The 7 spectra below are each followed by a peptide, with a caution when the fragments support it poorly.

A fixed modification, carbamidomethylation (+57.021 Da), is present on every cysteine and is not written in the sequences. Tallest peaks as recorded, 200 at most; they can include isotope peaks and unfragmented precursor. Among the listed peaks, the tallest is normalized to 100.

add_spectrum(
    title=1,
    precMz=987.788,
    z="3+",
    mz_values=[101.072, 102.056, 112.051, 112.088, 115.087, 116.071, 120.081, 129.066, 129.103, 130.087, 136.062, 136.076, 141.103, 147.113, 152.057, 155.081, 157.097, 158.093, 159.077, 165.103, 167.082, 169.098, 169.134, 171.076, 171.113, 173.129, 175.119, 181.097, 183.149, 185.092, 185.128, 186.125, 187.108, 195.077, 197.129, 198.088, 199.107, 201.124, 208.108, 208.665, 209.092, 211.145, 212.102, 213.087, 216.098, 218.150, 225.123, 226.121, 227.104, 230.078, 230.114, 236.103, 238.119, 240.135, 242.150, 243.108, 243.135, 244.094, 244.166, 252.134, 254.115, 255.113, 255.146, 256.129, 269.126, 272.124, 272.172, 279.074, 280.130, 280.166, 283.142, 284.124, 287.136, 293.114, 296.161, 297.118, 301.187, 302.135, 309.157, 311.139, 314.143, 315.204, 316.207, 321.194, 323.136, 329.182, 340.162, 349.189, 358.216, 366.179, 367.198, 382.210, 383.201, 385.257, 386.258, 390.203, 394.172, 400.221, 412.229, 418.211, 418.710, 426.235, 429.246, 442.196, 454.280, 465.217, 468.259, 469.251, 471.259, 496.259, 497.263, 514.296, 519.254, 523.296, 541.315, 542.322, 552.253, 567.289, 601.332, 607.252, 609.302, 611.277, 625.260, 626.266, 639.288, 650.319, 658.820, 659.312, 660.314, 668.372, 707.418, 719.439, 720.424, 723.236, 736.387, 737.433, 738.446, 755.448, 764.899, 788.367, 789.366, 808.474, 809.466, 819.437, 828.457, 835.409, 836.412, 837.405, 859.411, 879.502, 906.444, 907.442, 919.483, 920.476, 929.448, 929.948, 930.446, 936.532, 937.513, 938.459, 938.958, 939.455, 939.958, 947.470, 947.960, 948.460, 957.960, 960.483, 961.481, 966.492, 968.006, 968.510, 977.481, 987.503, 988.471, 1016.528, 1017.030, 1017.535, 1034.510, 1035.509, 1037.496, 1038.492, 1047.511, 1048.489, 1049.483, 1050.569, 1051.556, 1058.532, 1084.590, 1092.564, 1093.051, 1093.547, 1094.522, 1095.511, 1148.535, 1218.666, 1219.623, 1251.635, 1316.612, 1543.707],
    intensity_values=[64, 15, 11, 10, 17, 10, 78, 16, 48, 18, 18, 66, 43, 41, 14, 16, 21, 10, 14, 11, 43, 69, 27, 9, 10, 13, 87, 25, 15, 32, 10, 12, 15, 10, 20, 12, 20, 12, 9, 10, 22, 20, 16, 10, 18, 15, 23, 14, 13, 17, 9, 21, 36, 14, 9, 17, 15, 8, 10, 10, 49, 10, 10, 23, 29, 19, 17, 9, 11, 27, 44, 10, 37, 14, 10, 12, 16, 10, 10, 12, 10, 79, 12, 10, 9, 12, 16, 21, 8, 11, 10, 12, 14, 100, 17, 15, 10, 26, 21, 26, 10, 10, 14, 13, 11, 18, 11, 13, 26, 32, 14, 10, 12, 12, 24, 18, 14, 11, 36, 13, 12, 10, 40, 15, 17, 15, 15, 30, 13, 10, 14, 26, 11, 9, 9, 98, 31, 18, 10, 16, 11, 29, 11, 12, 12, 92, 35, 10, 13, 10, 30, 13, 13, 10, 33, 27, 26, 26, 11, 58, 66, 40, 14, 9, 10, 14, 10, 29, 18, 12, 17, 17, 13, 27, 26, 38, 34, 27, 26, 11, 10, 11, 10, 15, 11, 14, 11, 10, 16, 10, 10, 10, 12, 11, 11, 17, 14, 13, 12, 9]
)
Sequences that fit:
- ASQLASS(ph)PLFYEPSSPANGAAPVSS(ph)PLR | possible
- ASQLASSPLFYEPSS(ph)PANGAAPVSS(ph)PLR | unlikely
- ASQLAS(ph)SPLFYEPSSPANGAAPVSS(ph)PLR | unlikely
- ASQLASSPLFYEPS(ph)SPANGAAPVSS(ph)PLR | unlikely
Annotation for the first candidate:
m/z 101.072: imm. Q
m/z 102.056: imm. E
m/z 112.088: imm. R-NH3
m/z 120.081: imm. F
m/z 136.076: imm. Y
m/z 158.093: y1-NH3
m/z 159.077: b2
m/z 175.119: y1
m/z 238.119: int. SPA-H2O
m/z 240.135: int. AAP
m/z 243.108: int. ANG
m/z 254.115: int. PSS-H2O
m/z 256.129: int. SPA
m/z 269.126: b3-H2O
m/z 272.124: int. PSS
m/z 283.142: int. PAN
m/z 287.136: b3
m/z 311.139: y5-H2O++
m/z 329.182: int. SQL
m/z 340.162: int. PANG
m/z 358.216: int. PLF
m/z 382.210: b4-H2O
m/z 383.201: b4-NH3
m/z 385.257: y3
m/z 386.258: y3 13C
m/z 400.221: b4
m/z 418.211: y7++
m/z 418.710: y7++ 13C
m/z 454.280: y4-H3PO4
m/z 471.259: b5
m/z 541.315: y5-H3PO4
m/z 542.322: y5-H3PO4 13C
m/z 552.253: y4
m/z 639.288: y5
m/z 650.319: y13-NH3++
m/z 658.820: y13++
m/z 737.433: y7-H3PO4
m/z 808.474: y8-H3PO4
m/z 835.409: y7
m/z 836.412: y7 13C
m/z 879.502: y9-H3PO4
m/z 906.444: y8
m/z 907.442: y8 13C
m/z 936.532: y10-H3PO4
m/z 977.481: y9
m/z 1034.510: y10
m/z 1035.509: y10 13C
m/z 1050.569: y11-H3PO4
m/z 1148.535: y11
m/z 1218.666: y13-H3PO4

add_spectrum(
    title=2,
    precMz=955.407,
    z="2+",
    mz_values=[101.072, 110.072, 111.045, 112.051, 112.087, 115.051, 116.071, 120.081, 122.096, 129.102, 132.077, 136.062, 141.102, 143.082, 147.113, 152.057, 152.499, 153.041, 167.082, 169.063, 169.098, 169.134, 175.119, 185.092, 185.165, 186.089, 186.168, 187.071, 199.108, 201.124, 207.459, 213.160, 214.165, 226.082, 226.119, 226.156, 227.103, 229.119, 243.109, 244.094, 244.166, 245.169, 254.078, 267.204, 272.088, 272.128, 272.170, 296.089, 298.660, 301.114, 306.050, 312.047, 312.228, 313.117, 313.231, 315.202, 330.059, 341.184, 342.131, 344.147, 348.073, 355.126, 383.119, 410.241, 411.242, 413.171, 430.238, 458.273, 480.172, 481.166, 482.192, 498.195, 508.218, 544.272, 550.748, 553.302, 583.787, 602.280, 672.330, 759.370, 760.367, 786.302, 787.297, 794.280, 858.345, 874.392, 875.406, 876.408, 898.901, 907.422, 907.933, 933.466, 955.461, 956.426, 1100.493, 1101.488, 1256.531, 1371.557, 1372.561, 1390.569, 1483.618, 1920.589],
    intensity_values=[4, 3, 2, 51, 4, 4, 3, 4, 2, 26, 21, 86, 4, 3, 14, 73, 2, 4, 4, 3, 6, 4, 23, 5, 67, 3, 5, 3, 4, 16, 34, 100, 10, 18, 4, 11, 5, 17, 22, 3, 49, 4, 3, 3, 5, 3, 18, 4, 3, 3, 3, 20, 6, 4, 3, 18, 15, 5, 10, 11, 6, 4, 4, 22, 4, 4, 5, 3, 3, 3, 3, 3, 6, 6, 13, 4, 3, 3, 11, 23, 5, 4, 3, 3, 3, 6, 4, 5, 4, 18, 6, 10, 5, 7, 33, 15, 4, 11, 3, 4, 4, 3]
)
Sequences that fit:
- VLVEDSS(ph)PEDSGANDAPK | possible
- VLVEDS(ph)SPEDSGANDAPK | possible
Annotation for the first candidate:
m/z 129.102: y1-H2O
m/z 147.113: y1
m/z 185.165: a2
m/z 186.168: a2 13C
m/z 213.160: b2
m/z 214.165: b2 13C
m/z 226.156: y2-H2O
m/z 243.109: int. GAN
m/z 244.166: y2
m/z 245.169: y2 13C
m/z 301.114: int. AND
m/z 312.228: b3
m/z 315.202: y3
m/z 342.131: int. PED
m/z 344.147: int. VED
m/z 544.272: y5
m/z 550.748: y11++
m/z 672.330: y7
m/z 759.370: y8
m/z 760.367: y8 13C
m/z 874.392: y9
m/z 1100.493: y11
m/z 1101.488: y11 13C
m/z 1256.531: y13-H3PO4
m/z 1371.557: y14-H3PO4
m/z 1372.561: y14-H3PO4 13C

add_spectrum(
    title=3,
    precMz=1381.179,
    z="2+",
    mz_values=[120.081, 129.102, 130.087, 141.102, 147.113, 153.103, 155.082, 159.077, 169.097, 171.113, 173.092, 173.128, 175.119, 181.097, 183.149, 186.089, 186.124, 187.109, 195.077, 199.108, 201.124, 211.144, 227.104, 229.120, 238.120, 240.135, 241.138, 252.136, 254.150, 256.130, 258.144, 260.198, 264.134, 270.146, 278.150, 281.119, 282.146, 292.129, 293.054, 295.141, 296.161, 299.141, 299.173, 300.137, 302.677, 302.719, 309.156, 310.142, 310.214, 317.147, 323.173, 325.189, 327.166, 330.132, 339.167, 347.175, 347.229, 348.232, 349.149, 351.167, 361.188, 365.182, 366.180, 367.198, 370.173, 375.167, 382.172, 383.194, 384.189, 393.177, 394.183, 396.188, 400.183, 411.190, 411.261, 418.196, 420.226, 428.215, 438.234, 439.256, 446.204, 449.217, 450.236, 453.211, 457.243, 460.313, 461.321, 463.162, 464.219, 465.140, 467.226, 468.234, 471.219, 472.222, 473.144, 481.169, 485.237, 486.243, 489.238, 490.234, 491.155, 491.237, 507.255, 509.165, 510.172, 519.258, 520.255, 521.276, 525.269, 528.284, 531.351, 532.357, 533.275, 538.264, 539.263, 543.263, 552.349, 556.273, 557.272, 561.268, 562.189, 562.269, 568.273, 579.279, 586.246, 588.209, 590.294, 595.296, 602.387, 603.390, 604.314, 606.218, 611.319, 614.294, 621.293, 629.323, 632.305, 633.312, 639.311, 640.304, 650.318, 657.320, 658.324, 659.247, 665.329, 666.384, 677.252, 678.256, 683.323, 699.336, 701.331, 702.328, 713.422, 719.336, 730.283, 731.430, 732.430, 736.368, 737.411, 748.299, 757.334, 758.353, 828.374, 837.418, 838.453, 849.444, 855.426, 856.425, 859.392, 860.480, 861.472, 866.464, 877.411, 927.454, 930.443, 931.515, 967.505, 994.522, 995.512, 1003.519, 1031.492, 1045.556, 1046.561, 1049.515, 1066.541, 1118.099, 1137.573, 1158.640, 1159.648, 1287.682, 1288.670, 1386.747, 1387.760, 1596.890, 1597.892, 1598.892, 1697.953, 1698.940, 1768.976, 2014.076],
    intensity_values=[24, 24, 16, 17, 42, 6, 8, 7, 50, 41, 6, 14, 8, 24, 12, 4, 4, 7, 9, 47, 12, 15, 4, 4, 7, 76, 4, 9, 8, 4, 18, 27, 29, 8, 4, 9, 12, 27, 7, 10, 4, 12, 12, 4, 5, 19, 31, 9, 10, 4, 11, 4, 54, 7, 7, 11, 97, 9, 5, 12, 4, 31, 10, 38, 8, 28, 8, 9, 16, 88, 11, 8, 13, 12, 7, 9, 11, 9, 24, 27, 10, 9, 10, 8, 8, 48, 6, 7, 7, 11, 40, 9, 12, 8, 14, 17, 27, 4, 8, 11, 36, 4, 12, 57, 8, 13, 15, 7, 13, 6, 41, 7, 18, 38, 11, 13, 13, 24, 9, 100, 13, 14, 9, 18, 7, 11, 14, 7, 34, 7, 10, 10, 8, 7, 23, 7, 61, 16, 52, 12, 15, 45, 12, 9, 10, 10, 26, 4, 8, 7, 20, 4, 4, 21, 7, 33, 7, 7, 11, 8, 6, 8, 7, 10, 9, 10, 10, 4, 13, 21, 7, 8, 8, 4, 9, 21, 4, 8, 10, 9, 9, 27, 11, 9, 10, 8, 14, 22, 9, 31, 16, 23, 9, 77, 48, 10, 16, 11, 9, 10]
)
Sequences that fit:
- (ac)-ST(ph)PTPAASGTATPIVELNAEEAALSLK | likely
- (ac)-STPT(ph)PAASGTATPIVELNAEEAALSLK | unlikely
- (ac)-S(ph)TPTPAASGTATPIVELNAEEAALSLK | unlikely
Annotation for the first candidate:
m/z 129.102: y1-H2O
m/z 130.087: y1-NH3
m/z 147.113: y1
m/z 240.135: int. PAA
m/z 241.138: int. PAA 13C
m/z 252.136: int. TPA-H2O
m/z 260.198: y2
m/z 270.146: int. TPA
m/z 278.150: int. PTP-H2O
m/z 293.054: b2-H2O
m/z 296.161: int. PTP
m/z 299.173: int. LNA
m/z 310.142: b3-H3PO4
m/z 310.214: int. PIV
m/z 317.147: int. ASGT
m/z 327.166: int. PAAS
m/z 330.132: int. AEE
m/z 347.229: y3
m/z 348.232: y3 13C
m/z 367.198: int. PTPA
m/z 384.189: int. PAASG
m/z 411.190: b4-H3PO4
m/z 411.261: int. TPIV
m/z 428.215: int. ELNA
m/z 438.234: int. PTPAA
m/z 439.256: int. PIVE
m/z 460.313: y4
m/z 461.321: y4 13C
m/z 481.169: a4
m/z 485.237: int. PAASGT
m/z 486.243: int. PAASGT 13C
m/z 491.155: b4-H2O
m/z 509.165: b4
m/z 510.172: b4 13C
m/z 525.269: int. PTPAAS
m/z 531.351: y5
m/z 532.357: y5 13C
m/z 579.279: b6-H3PO4
m/z 588.209: b5-H2O
m/z 602.387: y6
m/z 603.390: y6 13C
m/z 606.218: b5
m/z 650.318: b7-H3PO4
m/z 659.247: b6-H2O
m/z 666.384: int. PIVELN
m/z 677.252: b6
m/z 678.256: b6 13C
m/z 713.422: y7-H2O
m/z 730.283: b7-H2O
m/z 731.430: y7
m/z 732.430: y7 13C
m/z 748.299: b7
m/z 860.480: y8
m/z 931.515: y9
m/z 1045.556: y10
m/z 1046.561: y10 13C
m/z 1118.099: y23-H2O++
m/z 1158.640: y11
m/z 1159.648: y11 13C
m/z 1287.682: y12
m/z 1386.747: y13
m/z 1387.760: y13 13C
m/z 1596.890: y15
m/z 1597.892: y15 13C
m/z 1598.892: y15 13C2
m/z 1697.953: y16
m/z 1768.976: y17
m/z 2014.076: y20

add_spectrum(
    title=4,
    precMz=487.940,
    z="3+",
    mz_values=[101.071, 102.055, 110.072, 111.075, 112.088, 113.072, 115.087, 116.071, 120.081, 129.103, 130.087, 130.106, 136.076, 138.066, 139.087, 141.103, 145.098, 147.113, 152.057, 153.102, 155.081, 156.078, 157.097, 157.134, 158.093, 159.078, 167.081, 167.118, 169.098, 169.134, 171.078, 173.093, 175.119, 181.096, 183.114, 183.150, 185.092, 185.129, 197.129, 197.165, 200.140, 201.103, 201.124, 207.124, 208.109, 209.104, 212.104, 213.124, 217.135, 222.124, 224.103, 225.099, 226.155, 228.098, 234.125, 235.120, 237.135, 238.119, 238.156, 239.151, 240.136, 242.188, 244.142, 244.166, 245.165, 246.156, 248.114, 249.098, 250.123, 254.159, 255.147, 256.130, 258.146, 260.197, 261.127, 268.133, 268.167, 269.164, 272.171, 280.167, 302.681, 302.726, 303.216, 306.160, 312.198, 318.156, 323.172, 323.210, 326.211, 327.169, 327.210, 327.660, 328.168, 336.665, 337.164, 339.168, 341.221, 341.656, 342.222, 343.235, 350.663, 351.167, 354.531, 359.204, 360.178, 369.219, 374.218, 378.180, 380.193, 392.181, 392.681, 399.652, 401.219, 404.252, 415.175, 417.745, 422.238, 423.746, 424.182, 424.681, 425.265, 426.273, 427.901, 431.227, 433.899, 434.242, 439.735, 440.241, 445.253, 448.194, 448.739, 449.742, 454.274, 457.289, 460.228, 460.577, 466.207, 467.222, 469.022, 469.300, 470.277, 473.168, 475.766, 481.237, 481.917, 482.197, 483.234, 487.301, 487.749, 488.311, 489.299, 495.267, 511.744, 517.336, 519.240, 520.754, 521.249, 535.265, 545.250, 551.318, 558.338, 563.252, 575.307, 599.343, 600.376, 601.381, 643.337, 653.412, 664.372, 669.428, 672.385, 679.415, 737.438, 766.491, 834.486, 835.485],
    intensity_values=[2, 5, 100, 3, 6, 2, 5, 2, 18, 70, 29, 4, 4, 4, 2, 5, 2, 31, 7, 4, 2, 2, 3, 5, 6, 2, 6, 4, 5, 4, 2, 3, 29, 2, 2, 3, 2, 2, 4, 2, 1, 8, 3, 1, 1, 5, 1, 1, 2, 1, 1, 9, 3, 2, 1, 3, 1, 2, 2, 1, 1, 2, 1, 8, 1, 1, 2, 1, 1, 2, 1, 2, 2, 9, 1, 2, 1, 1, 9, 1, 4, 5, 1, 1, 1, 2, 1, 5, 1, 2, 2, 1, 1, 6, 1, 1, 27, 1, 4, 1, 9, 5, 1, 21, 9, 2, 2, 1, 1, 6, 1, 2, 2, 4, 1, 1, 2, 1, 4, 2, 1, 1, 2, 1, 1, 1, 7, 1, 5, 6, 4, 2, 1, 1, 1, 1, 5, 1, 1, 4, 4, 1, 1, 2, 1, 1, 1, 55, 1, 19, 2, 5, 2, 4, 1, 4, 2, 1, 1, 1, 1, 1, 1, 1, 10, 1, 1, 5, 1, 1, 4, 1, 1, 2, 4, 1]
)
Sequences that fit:
- KLTATT(ph)PSLKPPK | probable
- KLT(ph)ATTPSLKPPK | unlikely
- KLTAT(ph)TPSLKPPK | unlikely
Annotation for the first candidate:
m/z 129.103: y1-H2O
m/z 130.087: y1-NH3
m/z 130.106: y1-H2O 13C
m/z 147.113: y1
m/z 226.155: y2-H2O
m/z 242.188: b2
m/z 244.166: y2
m/z 323.210: y3-H2O
m/z 326.211: b3-NH3
m/z 341.221: y3
m/z 342.222: y3 13C
m/z 343.235: b3
m/z 425.265: y8-H3PO4++
m/z 669.428: y6
m/z 766.491: y7

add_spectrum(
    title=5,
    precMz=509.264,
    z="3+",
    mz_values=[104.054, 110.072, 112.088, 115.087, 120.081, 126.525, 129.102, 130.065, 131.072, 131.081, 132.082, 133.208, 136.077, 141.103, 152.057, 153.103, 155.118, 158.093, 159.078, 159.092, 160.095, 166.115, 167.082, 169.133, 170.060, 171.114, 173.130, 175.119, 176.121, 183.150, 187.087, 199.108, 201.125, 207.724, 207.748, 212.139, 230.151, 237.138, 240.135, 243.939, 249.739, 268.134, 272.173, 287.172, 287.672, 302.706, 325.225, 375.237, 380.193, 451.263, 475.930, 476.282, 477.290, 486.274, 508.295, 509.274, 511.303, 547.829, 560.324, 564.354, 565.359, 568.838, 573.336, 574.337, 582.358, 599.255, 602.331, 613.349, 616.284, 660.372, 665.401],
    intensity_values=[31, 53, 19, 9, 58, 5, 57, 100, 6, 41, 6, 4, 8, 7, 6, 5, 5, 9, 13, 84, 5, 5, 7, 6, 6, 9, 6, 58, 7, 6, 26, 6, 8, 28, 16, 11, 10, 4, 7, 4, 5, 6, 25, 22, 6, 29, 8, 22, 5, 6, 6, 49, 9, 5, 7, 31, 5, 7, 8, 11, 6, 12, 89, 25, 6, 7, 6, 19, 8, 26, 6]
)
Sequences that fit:
- KTS(ph)IGLWSPTSLR | likely
- KTSIGLWS(ph)PTSLR | unlikely
- KT(ph)SIGLWSPTSLR | unlikely
Annotation for the first candidate:
m/z 112.088: imm. R-NH3
m/z 158.093: y1-NH3
m/z 159.092: imm. W
m/z 160.095: imm. W 13C
m/z 175.119: y1
m/z 176.121: y1 13C
m/z 212.139: b2-H2O
m/z 230.151: b2
m/z 287.172: y5++
m/z 287.672: y5++ 13C
m/z 375.237: y3
m/z 476.282: y4
m/z 477.290: y4 13C
m/z 573.336: y5
m/z 574.337: y5 13C
m/z 582.358: b6-H3PO4
m/z 660.372: y6

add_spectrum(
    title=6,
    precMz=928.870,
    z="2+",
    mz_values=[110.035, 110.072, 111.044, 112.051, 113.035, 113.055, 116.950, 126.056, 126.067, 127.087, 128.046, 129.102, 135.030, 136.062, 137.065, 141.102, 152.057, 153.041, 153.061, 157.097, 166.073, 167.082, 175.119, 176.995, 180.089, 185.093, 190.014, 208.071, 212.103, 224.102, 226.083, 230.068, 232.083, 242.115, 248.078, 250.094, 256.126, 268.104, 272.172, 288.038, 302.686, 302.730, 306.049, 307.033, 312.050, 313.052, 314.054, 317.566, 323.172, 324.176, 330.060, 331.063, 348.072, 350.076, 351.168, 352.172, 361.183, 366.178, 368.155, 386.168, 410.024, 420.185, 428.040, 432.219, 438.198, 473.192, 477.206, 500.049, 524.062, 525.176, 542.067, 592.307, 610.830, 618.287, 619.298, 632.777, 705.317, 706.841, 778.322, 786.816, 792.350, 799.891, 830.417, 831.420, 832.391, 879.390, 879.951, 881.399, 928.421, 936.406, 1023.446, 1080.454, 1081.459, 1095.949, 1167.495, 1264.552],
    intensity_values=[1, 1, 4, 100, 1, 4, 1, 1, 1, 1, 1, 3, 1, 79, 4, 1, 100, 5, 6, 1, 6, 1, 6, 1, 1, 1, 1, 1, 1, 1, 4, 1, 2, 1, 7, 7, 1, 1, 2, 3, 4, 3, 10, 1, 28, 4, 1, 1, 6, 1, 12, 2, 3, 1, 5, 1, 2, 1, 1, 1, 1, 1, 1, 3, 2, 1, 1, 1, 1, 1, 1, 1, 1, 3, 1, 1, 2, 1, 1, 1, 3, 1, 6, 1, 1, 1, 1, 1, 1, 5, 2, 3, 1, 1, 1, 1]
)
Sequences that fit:
- (pyro)-QAS(ph)VSGPSGSGSSSGEAGER | possible
- (pyro)-QASVS(ph)GPSGSGSSSGEAGER | unlikely
Annotation for the first candidate:
m/z 175.119: y1
m/z 350.076: b3
m/z 351.168: b4-H3PO4
m/z 352.172: b4-H3PO4 13C
m/z 361.183: y3
m/z 432.219: y4
m/z 438.198: b5-H3PO4
m/z 618.287: y6
m/z 632.777: y14++
m/z 705.317: y7
m/z 792.350: y8
m/z 879.390: y9
m/z 936.406: y10
m/z 1023.446: y11
m/z 1080.454: y12
m/z 1081.459: y12 13C
m/z 1167.495: y13
m/z 1264.552: y14

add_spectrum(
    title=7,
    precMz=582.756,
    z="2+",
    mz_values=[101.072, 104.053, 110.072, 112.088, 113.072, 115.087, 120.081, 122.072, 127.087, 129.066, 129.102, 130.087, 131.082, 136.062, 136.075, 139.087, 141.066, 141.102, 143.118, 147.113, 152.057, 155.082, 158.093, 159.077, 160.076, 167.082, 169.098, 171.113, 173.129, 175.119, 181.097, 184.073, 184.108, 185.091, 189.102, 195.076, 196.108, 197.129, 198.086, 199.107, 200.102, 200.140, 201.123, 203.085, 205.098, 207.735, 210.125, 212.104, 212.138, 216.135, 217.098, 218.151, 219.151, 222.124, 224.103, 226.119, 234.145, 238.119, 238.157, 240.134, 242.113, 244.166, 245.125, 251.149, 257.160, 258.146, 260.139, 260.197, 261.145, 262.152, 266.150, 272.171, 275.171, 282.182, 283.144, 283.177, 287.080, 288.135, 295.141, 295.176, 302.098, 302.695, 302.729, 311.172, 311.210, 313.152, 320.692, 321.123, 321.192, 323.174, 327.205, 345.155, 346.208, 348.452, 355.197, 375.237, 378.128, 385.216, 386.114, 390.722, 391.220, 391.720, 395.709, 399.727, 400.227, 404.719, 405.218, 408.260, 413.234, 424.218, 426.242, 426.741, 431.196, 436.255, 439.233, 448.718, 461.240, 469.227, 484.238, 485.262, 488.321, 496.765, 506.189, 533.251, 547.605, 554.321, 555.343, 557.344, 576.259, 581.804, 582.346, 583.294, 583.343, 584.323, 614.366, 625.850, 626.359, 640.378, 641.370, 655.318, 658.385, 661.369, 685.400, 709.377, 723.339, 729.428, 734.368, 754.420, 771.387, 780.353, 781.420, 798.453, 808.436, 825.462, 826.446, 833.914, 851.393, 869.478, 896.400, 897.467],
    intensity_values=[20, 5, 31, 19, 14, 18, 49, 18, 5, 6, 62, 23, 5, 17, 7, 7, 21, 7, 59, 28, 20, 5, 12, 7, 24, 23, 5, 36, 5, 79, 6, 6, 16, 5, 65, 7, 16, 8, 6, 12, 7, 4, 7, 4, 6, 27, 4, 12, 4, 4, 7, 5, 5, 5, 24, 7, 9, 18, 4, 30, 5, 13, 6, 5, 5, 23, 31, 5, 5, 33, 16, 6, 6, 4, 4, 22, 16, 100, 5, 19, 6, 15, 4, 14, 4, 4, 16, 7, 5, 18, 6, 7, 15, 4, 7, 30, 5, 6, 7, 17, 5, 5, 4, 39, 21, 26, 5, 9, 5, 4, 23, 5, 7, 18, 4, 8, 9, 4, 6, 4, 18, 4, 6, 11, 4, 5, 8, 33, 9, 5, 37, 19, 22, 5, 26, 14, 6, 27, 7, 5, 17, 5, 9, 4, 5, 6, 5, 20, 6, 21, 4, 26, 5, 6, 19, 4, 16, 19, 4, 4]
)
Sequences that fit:
- VAS(ph)ATS(ph)LLSR | probable
- VAS(ph)AT(ph)SLLSR | unlikely
Annotation for the first candidate:
m/z 112.088: imm. R-NH3
m/z 143.118: a2
m/z 158.093: y1-NH3
m/z 171.113: b2
m/z 175.119: y1
m/z 240.134: b3-H3PO4
m/z 245.125: y2-NH3
m/z 262.152: y2
m/z 311.172: b4-H3PO4
m/z 375.237: y3
m/z 448.718: y8-H3PO4++
m/z 484.238: y9-H3PO4++
m/z 488.321: y4
m/z 557.344: y5-H3PO4
m/z 655.318: y5
m/z 658.385: y6-H3PO4
m/z 729.428: y7-H3PO4

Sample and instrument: Taxon: Neurospora crassa. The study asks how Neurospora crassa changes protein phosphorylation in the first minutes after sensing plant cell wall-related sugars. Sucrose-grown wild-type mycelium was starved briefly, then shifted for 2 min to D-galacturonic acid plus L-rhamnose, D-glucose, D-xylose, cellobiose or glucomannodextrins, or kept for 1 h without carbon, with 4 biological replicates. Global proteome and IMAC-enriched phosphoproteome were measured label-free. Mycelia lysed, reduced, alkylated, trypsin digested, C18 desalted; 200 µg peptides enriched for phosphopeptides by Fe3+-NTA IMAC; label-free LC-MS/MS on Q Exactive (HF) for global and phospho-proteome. For digestion, trypsin was used.